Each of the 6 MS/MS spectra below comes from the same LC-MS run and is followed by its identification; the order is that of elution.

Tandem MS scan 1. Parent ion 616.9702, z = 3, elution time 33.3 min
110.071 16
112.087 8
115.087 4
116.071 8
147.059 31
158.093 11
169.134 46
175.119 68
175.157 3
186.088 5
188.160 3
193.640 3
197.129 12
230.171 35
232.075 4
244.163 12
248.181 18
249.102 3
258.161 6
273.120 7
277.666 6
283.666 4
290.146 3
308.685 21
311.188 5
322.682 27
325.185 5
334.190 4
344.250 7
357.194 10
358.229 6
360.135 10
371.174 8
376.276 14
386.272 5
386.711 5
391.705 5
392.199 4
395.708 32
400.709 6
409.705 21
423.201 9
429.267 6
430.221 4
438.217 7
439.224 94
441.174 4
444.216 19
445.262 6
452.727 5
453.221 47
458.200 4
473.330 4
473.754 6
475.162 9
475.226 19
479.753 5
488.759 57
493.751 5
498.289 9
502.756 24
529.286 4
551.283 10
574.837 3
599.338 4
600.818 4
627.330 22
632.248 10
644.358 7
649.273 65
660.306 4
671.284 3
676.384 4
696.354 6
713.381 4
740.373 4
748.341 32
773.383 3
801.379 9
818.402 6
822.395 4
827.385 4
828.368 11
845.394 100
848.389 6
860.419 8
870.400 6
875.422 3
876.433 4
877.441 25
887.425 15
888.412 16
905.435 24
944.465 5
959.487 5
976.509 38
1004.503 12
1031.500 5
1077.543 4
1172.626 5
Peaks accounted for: 175.119 is y1 +R; 290.146 is y2 +D; 475.226 is y4 +GQ; 649.273 is y5 +C[+71.0371]; 748.341 is y6 +V; 845.394 is y7 +P; 423.201 is y7 2+; 944.465 is y8 +V; 1031.500 is y9 +S; 386.272 is b1 +[+229.1629]-R; 193.640 is b1 2+; 258.161 is b2 2+ +E; 644.358 is b3 +E; 322.682 is b3 2+; 818.402 is b4 +C[+71.0371]; 409.705 is b4 2+; 905.435 is b5 +S; 453.221 is b5 2+; 1004.503 is b6 +V; 502.756 is b6 2+; 551.283 is b7 2+ +P; 600.818 is b8 2+ +V; 158.093 is y1-NH3; 273.120 is y2-NH3; 458.200 is y4-NH3; 632.248 is y5-NH3; 827.385 is y7-H2O; 828.368 is y7-NH3; 498.289 is b2-NH3; 627.330 is b3-NH3; 801.379 is b4-NH3; 887.425 is b5-H2O; 888.412 is b5-NH3; 444.216 is b5-H2O 2+; 493.751 is b6-H2O 2+; 877.441 is a5; 976.509 is a6; 169.134 is VP-CO internal; 186.088 is GQ internal; 197.129 is VP internal; 232.075 is C[+71.0371]G internal; 360.135 is C[+71.0371]GQ internal; 371.174 is PVC[+71.0371] internal; 475.162 is C[+71.0371]GQD internal; 671.284 is PVC[+71.0371]GQD internal; 112.087 is Imm-R-NH3; 230.171 is cleaved tag
Peptide call: [+229.1629]-REEC[+71.0371]SVPVC[+71.0371]GQDR (prob. 90%)
Protein: Prothrombin (F2, P00735)
Taxon: Bos taurus

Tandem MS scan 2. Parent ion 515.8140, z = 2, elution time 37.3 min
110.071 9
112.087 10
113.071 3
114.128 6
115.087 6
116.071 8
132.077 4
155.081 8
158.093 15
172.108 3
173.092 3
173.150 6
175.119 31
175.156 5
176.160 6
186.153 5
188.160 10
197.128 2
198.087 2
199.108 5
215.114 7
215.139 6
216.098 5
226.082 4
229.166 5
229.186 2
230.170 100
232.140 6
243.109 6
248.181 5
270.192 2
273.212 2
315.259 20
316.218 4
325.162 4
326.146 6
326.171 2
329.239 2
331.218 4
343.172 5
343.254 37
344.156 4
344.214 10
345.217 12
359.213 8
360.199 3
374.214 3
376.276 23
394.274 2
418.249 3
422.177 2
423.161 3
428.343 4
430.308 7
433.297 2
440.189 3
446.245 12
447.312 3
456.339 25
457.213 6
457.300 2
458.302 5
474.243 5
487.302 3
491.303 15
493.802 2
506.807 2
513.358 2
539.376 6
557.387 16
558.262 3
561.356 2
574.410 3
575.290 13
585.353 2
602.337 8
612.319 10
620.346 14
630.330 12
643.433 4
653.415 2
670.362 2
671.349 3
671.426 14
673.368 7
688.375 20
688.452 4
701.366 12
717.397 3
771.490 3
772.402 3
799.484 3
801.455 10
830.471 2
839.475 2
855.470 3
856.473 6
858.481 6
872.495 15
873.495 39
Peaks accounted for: 175.119 is y1 +R; 232.140 is y2 +G; 360.199 is y3 +Q; 474.243 is y4 +N; 575.290 is y5 +T; 688.375 is y6 +I; 343.254 is b1 +[TMT6plex]-L; 456.339 is b2 +I; 557.387 is b3 +T; 671.426 is b4 +N; 799.484 is b5 +Q; 158.093 is y1-NH3; 215.114 is y2-NH3; 343.172 is y3-NH3; 457.213 is y4-NH3; 558.262 is y5-NH3; 670.362 is y6-H2O; 671.349 is y6-NH3; 539.376 is b3-H2O; 653.415 is b4-H2O; 839.475 is b6-NH3; 315.259 is a1; 428.343 is a2; 643.433 is a4; 771.490 is a5; 506.807 is precursor-H2O 2+; 326.146 is TNQ-H2O internal; 344.156 is TNQ internal; 112.087 is Imm-R-NH3; 230.170 is cleaved tag
Peptide call: [TMT6plex]-LITNQGR (prob. 99%)
Chemical formula: C41[13C]4H80N13[15N]O13
Precursor mass error: +0.1 ppm
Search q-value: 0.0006
Protein: Bridge-like lipid transfer protein family member 3A (BLTP3A, Q6BDS2)
Taxon: Homo sapiens

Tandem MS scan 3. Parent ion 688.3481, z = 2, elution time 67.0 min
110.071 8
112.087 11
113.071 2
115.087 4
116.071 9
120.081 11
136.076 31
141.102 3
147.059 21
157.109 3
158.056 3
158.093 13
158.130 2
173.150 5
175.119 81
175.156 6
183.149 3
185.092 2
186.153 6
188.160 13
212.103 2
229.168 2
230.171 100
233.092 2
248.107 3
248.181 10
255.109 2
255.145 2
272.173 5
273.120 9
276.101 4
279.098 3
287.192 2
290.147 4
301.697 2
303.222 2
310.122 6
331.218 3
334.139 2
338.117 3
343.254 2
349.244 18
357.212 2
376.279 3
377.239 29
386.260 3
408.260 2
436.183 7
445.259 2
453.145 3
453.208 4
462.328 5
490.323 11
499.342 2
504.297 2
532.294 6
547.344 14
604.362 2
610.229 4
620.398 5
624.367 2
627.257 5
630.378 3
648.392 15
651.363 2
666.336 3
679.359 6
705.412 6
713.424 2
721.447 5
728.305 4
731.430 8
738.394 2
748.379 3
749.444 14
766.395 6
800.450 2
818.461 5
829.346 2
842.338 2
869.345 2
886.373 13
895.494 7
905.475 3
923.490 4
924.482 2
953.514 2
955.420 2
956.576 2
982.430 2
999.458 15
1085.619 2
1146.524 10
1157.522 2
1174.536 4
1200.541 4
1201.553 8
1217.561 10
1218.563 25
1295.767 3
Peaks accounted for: 175.119 is y1 +R; 290.147 is y2 +D; 453.208 is y3 +Y; 627.257 is y4 +C[+71.0371]; 728.305 is y5 +T; 829.346 is y6 +T; 886.373 is y7 +G; 999.458 is y8 +L; 377.239 is b1 +[+229.1629]-F; 490.323 is b2 +L; 547.344 is b3 +G; 648.392 is b4 +T; 749.444 is b5 +T; 923.490 is b6 +C[+71.0371]; 157.109 is y1-H2O; 158.093 is y1-NH3; 273.120 is y2-NH3; 436.183 is y3-NH3; 610.229 is y4-NH3; 869.345 is y7-NH3; 982.430 is y8-NH3; 630.378 is b4-H2O; 731.430 is b5-H2O; 905.475 is b6-H2O; 349.244 is a1; 462.328 is a2; 620.398 is a4; 721.447 is a5; 895.494 is a6; 248.107 is TC[+71.0371]-CO internal; 276.101 is TC[+71.0371] internal; 279.098 is YD internal; 310.122 is C[+71.0371]Y-CO internal; 338.117 is C[+71.0371]Y internal; 453.145 is C[+71.0371]YD internal; 112.087 is Imm-R-NH3; 120.081 is Imm-F; 136.076 is Imm-Y; 230.171 is cleaved tag
Peptide call: [+229.1629]-FLGTTC[+71.0371]YDR (prob. 90%)
Protein: U4/U6 small nuclear ribonucleoprotein Prp4 (PRPF4, O43172)
Taxon: Homo sapiens

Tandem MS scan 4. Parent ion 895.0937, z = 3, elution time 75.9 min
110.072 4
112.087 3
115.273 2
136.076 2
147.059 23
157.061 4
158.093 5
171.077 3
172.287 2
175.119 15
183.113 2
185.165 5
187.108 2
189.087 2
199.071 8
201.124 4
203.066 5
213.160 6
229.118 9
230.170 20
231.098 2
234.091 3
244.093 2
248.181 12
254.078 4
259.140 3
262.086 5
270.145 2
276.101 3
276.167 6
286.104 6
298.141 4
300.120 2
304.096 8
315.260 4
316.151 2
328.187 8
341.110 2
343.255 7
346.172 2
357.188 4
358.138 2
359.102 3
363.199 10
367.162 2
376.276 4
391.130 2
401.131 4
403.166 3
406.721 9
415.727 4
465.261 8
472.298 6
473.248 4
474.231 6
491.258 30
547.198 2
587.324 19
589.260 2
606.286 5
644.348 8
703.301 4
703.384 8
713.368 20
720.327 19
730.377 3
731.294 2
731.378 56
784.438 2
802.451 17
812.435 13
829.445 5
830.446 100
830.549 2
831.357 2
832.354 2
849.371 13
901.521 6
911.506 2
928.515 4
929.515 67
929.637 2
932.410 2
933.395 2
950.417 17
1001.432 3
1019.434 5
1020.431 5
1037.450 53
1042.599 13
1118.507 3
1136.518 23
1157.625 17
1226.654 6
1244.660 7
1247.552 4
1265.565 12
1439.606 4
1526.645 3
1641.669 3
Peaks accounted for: 175.119 is y1 +R; 276.167 is y2 +T; 363.199 is y3 +S; 491.258 is y4 +Q; 606.286 is y5 +D; 720.327 is y6 +N; 849.371 is y7 +E; 950.417 is y8 +T; 1037.450 is y9 +S; 1136.518 is y10 +V; 1265.565 is y11 +E; 1439.606 is y12 +C[+71.0371]; 1526.645 is y13 +S; 1641.669 is y14 +D; 343.255 is b1 +[+229.1629]-I; 472.298 is b2 +E; 587.324 is b3 +D; 644.348 is b4 +G; 731.378 is b5 +S; 830.446 is b6 +V; 929.515 is b7 +V; 1042.599 is b8 +L; 1157.625 is b9 +D; 1244.660 is b10 +S; 158.093 is y1-NH3; 259.140 is y2-NH3; 346.172 is y3-NH3; 473.248 is y4-H2O; 474.231 is y4-NH3; 589.260 is y5-NH3; 703.301 is y6-NH3; 831.357 is y7-H2O; 932.410 is y8-H2O; 933.395 is y8-NH3; 1019.434 is y9-H2O; 1020.431 is y9-NH3; 1118.507 is y10-H2O; 1247.552 is y11-H2O; 713.368 is b5-H2O; 812.435 is b6-H2O; 911.506 is b7-H2O; 1226.654 is b10-H2O; 315.260 is a1; 703.384 is a5; 802.451 is a6; 901.521 is a7; 171.077 is ST-H2O internal; 185.165 is VL-CO internal; 187.108 is SV internal; 189.087 is ST internal; 201.124 is LD-CO internal; 203.066 is DS internal; 213.160 is VL internal; 229.118 is LD internal; 231.098 is TE internal; 234.091 is SC[+71.0371]-CO internal; 244.093 is EN internal; 262.086 is SC[+71.0371] internal; 276.101 is C[+71.0371]E-CO internal; 298.141 is LDS-H2O internal; 304.096 is C[+71.0371]E internal; 316.151 is LDS internal; 328.187 is VLD internal; 358.138 is NDQ internal; 391.130 is SC[+71.0371]E internal; 403.166 is C[+71.0371]EV internal; 112.087 is Imm-R-NH3; 230.170 is cleaved tag; 832.354 is y7-H2O 13C
Peptide call: [+229.1629]-IEDGSVVLDSC[+71.0371]EVSTENDQSTR (prob. 90%)
Protein: Kinesin-like protein KIF20B (KIF20B, Q96Q89)
Taxon: Homo sapiens

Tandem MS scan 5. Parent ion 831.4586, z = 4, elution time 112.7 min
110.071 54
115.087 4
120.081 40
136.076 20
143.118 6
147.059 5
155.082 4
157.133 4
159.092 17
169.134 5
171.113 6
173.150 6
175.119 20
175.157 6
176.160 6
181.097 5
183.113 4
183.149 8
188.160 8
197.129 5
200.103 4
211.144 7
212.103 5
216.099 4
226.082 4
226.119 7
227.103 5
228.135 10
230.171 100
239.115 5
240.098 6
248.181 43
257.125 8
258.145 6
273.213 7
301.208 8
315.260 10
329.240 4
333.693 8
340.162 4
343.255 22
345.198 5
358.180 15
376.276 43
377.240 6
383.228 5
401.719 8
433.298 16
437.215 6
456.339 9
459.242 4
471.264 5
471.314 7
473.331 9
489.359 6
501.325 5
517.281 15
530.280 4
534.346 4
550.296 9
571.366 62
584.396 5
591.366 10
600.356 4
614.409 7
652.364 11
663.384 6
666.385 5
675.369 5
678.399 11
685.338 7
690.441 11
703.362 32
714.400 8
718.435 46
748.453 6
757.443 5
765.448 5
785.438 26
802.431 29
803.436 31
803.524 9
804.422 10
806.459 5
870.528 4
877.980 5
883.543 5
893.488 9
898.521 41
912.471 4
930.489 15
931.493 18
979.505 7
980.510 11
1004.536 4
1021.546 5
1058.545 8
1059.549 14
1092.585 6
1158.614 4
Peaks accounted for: 376.276 is y1 +K[TMT6plex]; 433.298 is y2 +G; 534.346 is y3 +T; 591.366 is y4 +G; 678.399 is y5 +S; 806.459 is y6 +Q; 893.488 is y7 +S; 1021.546 is y8 +Q; 1092.585 is y9 +A; 877.980 is y15 2+; 343.255 is b1 +[TMT6plex]-I; 471.314 is b2 +Q; 600.356 is b3 +E; 714.400 is b4 +N; 785.438 is b5 +A; 898.521 is b6 +L; 315.260 is a1; 757.443 is a5; 870.528 is a6; 230.171 is cleaved tag
Peptide call: [TMT6plex]-IQENALPLM[Oxidation]LAEPPQNLIAQSQSGTGK[TMT6plex] (prob. 99%)
Chemical formula: C139[13C]8H246N36[15N]2O46S
Precursor mass error: +1.3 ppm
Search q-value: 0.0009
Protein: ATP-dependent RNA helicase DDX19B (DDX19B, Q9UMR2)
Taxon: Homo sapiens

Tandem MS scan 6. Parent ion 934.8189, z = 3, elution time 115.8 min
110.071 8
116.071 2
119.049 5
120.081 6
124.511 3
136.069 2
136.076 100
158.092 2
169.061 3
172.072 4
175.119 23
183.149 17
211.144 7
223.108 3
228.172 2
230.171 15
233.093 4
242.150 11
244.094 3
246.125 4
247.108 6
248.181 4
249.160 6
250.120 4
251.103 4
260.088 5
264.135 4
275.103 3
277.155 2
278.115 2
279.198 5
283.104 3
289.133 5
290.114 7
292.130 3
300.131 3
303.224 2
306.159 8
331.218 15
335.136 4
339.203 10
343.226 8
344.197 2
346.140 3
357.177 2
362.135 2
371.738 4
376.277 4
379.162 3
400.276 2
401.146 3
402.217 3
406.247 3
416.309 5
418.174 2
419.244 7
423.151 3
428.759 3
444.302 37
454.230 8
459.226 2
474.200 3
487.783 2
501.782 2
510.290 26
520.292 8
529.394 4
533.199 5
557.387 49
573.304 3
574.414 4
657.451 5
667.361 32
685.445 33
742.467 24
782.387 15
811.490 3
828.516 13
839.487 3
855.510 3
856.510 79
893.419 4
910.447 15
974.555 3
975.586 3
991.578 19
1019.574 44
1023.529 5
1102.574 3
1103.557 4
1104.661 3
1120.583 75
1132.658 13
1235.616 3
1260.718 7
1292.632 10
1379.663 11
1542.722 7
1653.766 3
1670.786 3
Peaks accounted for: 175.119 is y1 +R; 306.159 is y2 +M; 419.244 is y3 +L; 520.292 is y4 +T; 667.361 is y5 +F; 782.387 is y6 +D; 910.447 is y7 +Q; 1023.529 is y8 +L; 1120.583 is y9 +P; 1235.616 is y10 +D; 1292.632 is y11 +G; 1379.663 is y12 +S; 1542.722 is y13 +Y; 1670.786 is y14 +Q; 331.218 is b1 +[TMT6plex]-T; 444.302 is b2 +I; 557.387 is b3 +L; 685.445 is b4 +Q; 742.467 is b5 +G; 856.510 is b6 +N; 1019.574 is b7 +Y; 1132.658 is b8 +I; 1260.718 is b9 +Q; 158.092 is y1-NH3; 289.133 is y2-NH3; 402.217 is y3-NH3; 893.419 is y7-NH3; 1102.574 is y9-H2O; 1103.557 is y9-NH3; 1653.766 is y14-NH3; 839.487 is b6-NH3; 303.224 is a1; 416.309 is a2; 529.394 is a3; 657.451 is a4; 828.516 is a6; 991.578 is a7; 1104.661 is a8; 172.072 is GN internal; 183.149 is PL-CO internal; 211.144 is PL internal; 223.108 is YS-CO internal; 233.093 is YS-H2O internal; 242.150 is LQ internal; 244.094 is QD internal; 249.160 is YI-CO internal; 250.120 is NY-CO internal; 251.103 is YS internal; 260.088 is SGD internal; 264.135 is QY-CO internal; 277.155 is YI internal; 278.115 is NY internal; 292.130 is QY internal; 300.131 is QGN internal; 335.136 is GNY internal; 339.203 is PLQ internal; 357.177 is LQD internal; 379.162 is QYS internal; 423.151 is YSGD internal; 454.230 is DPLQ internal; 120.081 is Imm-F; 136.076 is Imm-Y; 230.171 is cleaved tag
Peptide call: [TMT6plex]-TILQGNYIQYSGDPLQDFTLMR (prob. 99%)
Chemical formula: C123[13C]4H197N30[15N]O38S
Precursor mass error: +3.1 ppm
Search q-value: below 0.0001
Protein: CCAAT/enhancer-binding protein zeta (CEBPZ, Q03701)
Taxon: Homo sapiens

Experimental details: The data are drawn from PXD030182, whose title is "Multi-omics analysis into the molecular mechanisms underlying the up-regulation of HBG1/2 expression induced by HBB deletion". Sampled organism(s): Homo sapiens. Experimental condition: strain: HUDEP2; material: cells; mixed conditions: wild type and HBB knockout. The protease here was trypsin. The measurements used LTQ Orbitrap as the mass spectrometer and HCD for fragmentation.